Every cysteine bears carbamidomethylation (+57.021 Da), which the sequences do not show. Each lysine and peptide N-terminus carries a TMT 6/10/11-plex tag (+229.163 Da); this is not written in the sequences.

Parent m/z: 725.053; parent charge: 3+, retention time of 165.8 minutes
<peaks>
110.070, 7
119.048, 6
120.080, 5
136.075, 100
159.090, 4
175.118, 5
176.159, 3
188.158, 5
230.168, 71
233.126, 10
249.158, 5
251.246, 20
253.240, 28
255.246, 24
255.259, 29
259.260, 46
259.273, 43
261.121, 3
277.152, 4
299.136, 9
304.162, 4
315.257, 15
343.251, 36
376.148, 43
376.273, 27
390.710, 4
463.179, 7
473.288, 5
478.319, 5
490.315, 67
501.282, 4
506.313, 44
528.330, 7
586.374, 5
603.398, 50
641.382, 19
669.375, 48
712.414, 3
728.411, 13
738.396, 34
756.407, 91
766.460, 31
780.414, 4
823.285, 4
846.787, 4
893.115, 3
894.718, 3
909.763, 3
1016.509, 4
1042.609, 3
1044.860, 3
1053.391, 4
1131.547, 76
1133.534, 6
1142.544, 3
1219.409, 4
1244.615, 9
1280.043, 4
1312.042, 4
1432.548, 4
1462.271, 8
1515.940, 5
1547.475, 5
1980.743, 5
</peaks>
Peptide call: IYYSPYDLYYLNK
Assignment confidence: 0.99
Lower-ranked matches: n/a
Formula: C101[13C]8H155N17[15N]2O27 | Bond coverage: 9 of 12 | From protein: Large ribosomal subunit protein uL16m (MGAL_10B023584, A0A8B6FBJ4) | Species: Mytilus galloprovincialis | Observed mass: 2172.137 Da
Assignments:
| m/z | ion |
|---|---|
| 136.075 | imm(Y) |
| 230.168 | tag ion |
| 233.126 | int PY-CO |
| 249.158 | int LY-CO |
| 261.121 | int PY |
| 277.152 | int LY |
| 315.257 | a1 |
| 343.251 | b1 |
| 376.148 | int PYD |
| 376.273 | y1 |
| 463.179 | int SPYD |
| 473.288 | y2-NH3 |
| 478.319 | a2 |
| 490.315 | y2 |
| 506.313 | b2 |
| 586.374 | y3-NH3 |
| 603.398 | y3 |
| 641.382 | a3 |
| 669.375 | b3 |
| 728.411 | a4 |
| 738.396 | b4-H2O |
| 756.407 | b4 |
| 766.460 | y4 |
| 1042.609 | y6 |
| 1131.547 | b7 |

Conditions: The origin of the sample is Mytilus galloprovincialis. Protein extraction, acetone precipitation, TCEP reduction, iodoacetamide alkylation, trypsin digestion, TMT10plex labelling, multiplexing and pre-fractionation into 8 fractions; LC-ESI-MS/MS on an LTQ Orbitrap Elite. Conditions of this sample: material: oocytes; multiplexed conditions: seawater control, DMSO 1.5 M, ethylene glycol 1.5 M, each cryoprotectant with flash freezing or monitored slow freezing; fraction: 7. Digestion: trypsin. The mass spectrometer used for acquisition was LTQ Orbitrap Elite.